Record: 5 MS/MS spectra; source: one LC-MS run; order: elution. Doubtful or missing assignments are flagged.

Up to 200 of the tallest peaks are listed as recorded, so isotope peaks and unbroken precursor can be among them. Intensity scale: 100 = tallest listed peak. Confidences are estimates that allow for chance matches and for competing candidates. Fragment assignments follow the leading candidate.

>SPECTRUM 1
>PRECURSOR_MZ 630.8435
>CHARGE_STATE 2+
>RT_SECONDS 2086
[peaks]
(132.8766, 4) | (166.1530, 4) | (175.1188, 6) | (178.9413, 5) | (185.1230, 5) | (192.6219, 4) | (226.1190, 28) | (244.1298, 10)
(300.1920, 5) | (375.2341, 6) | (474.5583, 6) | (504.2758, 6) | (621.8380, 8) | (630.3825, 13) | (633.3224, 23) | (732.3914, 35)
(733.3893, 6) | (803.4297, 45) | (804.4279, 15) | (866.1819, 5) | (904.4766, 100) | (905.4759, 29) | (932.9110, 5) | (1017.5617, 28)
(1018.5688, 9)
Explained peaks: [(175.1188, "y1"), (226.1190, "b3-H2O"), (244.1298, "b3"), (300.1920, "SVL internal"), (375.2341, "y3"), (504.2758, "y4"), (621.8380, "precursor-H2O++"), (633.3224, "y5"), (732.3914, "y6"), (733.3893, "y6 13C"), (803.4297, "y7"), (804.4279, "y7 13C"), (904.4766, "y8"), (905.4759, "y8 13C"), (1017.5617, "y9"), (1018.5688, "y9 13C")]
Matches:
#1 GSVLTAVQ[Deamidated]EVTR (99%)
Organism: Ferrimicrobium acidiphilum

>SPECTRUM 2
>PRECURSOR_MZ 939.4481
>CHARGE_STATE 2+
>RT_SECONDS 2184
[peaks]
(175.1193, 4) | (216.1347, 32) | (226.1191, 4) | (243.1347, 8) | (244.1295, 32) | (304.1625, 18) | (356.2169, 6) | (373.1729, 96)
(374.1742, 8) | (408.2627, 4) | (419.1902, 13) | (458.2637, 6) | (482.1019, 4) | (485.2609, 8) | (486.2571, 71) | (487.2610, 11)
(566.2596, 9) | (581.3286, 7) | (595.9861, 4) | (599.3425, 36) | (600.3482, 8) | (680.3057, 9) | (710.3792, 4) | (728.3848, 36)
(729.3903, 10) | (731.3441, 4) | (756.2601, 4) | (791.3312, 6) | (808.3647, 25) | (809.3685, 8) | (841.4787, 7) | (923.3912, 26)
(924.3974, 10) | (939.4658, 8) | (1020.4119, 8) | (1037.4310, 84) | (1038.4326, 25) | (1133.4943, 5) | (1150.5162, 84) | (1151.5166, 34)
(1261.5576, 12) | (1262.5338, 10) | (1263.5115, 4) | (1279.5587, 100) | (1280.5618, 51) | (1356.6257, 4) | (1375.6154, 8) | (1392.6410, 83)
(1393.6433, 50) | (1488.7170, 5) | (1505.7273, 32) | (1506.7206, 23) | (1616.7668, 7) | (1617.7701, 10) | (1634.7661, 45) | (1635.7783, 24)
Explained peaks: [(175.1193, "y1"), (216.1347, "a2"), (226.1191, "b2-H2O"), (243.1347, "EI internal"), (244.1295, "b2"), (304.1625, "y2"), (356.2169, "EIL internal"), (373.1729, "b3"), (374.1742, "b3 13C"), (419.1902, "y3"), (458.2637, "a4"), (485.2609, "EILE internal"), (486.2571, "b4"), (487.2610, "b4 13C"), (566.2596, "y4"), (581.3286, "b5-H2O"), (599.3425, "b5"), (600.3482, "b5 13C"), (680.3057, "y5"), (710.3792, "b6-H2O"), (728.3848, "b6"), (729.3903, "b6 13C"), (791.3312, "y6-NH3"), (808.3647, "y6"), (809.3685, "y6 13C"), (923.3912, "y7"), (924.3974, "y7 13C"), (1020.4119, "y8-NH3"), (1037.4310, "y8"), (1038.4326, "y8 13C"), (1133.4943, "y9-NH3"), (1150.5162, "y9"), (1151.5166, "y9 13C"), (1261.5576, "y10-H2O"), (1262.5338, "y10-NH3"), (1279.5587, "y10"), (1280.5618, "y10 13C"), (1375.6154, "y11-NH3"), (1392.6410, "y11"), (1393.6433, "y11 13C"), (1505.7273, "y12"), (1506.7206, "y12 13C"), (1616.7668, "y13-H2O"), (1617.7701, "y13-H2O 13C"), (1634.7661, "y13"), (1635.7783, "y13 13C")]
Matches:
#1 [Carbamidomethyl]-SVEILELNDQNFDER (70%)
#2 other (30%)

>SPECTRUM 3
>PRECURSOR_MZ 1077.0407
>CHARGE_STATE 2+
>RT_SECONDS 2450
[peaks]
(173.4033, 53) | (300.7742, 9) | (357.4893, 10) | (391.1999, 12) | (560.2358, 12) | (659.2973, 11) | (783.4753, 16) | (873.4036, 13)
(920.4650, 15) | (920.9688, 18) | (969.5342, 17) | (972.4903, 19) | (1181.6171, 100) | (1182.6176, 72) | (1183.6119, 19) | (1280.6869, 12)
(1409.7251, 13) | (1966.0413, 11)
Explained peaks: [(560.2358, "PFGEE internal"), (783.4753, "y7"), (873.4036, "b8"), (920.4650, "y17++"), (920.9688, "y17++ 13C"), (969.5342, "y9"), (1181.6171, "y11"), (1182.6176, "y11 13C"), (1183.6119, "y11 13C2"), (1280.6869, "y12"), (1409.7251, "y13")]
Matches:
#1 VVDPFGEEVPDGQ[Deamidated]PGELLVR (85%)
#2 other (15%)
Organism: Ferrimicrobium acidiphilum

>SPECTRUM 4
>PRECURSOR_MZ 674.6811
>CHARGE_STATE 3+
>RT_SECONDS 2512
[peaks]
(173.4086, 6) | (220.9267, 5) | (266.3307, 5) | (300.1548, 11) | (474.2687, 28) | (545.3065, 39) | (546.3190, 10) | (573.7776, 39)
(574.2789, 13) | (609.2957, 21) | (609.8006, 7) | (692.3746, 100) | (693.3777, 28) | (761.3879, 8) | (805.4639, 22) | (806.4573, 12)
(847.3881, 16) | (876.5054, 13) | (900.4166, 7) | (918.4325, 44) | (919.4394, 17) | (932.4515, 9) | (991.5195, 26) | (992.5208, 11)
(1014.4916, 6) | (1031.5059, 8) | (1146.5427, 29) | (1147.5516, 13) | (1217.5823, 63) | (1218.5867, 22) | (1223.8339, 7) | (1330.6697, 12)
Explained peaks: [(300.1548, "ALD internal"), (474.2687, "y4"), (545.3065, "y5"), (573.7776, "b10++"), (574.2789, "b10++ 13C"), (609.2957, "b11++"), (609.8006, "b11++ 13C"), (692.3746, "y6"), (693.3777, "y6 13C"), (805.4639, "y7"), (847.3881, "b7"), (876.5054, "y8"), (900.4166, "b8-H2O"), (918.4325, "b8"), (919.4394, "b8 13C"), (991.5195, "y9"), (992.5208, "y9 13C"), (1014.4916, "b9-NH3"), (1146.5427, "b10"), (1147.5516, "b10 13C"), (1217.5823, "b11"), (1218.5867, "b11 13C"), (1330.6697, "b12")]
Matches:
#1 VFDREEAALDAIFAGQ[Deamidated]IR (85%)
#2 other (15%)
Organism: Ferrimicrobium acidiphilum

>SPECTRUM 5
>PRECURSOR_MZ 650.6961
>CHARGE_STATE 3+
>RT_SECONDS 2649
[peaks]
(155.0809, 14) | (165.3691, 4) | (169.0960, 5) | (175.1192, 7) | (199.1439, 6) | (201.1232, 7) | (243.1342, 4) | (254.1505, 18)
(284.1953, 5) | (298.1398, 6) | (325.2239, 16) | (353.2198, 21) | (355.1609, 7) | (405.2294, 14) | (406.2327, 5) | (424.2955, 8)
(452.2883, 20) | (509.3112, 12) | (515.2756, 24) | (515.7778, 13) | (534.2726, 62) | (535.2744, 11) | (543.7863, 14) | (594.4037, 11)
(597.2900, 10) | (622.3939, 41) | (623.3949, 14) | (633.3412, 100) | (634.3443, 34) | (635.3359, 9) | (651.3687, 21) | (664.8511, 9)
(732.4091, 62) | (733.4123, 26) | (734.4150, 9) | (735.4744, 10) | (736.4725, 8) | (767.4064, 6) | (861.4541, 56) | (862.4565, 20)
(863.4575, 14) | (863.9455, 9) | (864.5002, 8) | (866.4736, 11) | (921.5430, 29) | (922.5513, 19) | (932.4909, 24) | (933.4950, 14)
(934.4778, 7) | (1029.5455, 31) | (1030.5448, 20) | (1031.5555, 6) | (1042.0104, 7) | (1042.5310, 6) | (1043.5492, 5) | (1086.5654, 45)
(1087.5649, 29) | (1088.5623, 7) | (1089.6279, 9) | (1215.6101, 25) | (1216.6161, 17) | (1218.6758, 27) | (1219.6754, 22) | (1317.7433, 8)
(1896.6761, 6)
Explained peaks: [(155.0809, "b2"), (169.0960, "PA internal"), (175.1192, "y1"), (199.1439, "VV internal"), (243.1342, "IE internal"), (254.1505, "b3"), (284.1953, "GII internal"), (298.1398, "PAQ[Deamidated] internal"), (325.2239, "a4"), (353.2198, "b4"), (355.1609, "EGPA internal"), (405.2294, "y3"), (406.2327, "y3 13C"), (424.2955, "a5"), (452.2883, "b5"), (509.3112, "b6"), (515.2756, "y9++"), (515.7778, "y9++ 13C"), (534.2726, "y4"), (535.2744, "y4 13C"), (543.7863, "y10++"), (594.4037, "a7"), (622.3939, "b7"), (623.3949, "b7 13C"), (633.3412, "y5"), (634.3443, "y5 13C"), (664.8511, "y12++"), (732.4091, "y6"), (733.4123, "y6 13C"), (734.4150, "y6 13C2"), (735.4744, "b8"), (736.4725, "b8 13C"), (861.4541, "y7"), (862.4565, "y7 13C"), (863.4575, "y7 13C2"), (921.5430, "b10"), (922.5513, "b10 13C"), (932.4909, "y8"), (933.4950, "y8 13C"), (1029.5455, "y9"), (1030.5448, "y9 13C"), (1031.5555, "y9 13C2"), (1086.5654, "y10"), (1087.5649, "y10 13C"), (1088.5623, "y10 13C2"), (1089.6279, "b12"), (1215.6101, "y11"), (1216.6161, "y11 13C"), (1218.6758, "b13"), (1219.6754, "b13 13C"), (1317.7433, "b14")]
Matches:
#1 GPVVVGIIEGPAQ[Deamidated]VVEMVR (99%)
Organism: Ferrimicrobium acidiphilum

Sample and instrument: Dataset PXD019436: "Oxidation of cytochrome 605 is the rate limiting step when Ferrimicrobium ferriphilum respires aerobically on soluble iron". Derived from Ferrimicrobium acidiphilum DSM 19497. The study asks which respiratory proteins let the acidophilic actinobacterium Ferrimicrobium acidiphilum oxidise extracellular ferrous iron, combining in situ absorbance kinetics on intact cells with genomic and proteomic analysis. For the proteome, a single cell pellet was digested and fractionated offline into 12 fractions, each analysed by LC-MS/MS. Sample details: strain: DSM 19497; material: cells. The proteins were cleaved with trypsin. Setup: Orbitrap Fusion, HCD.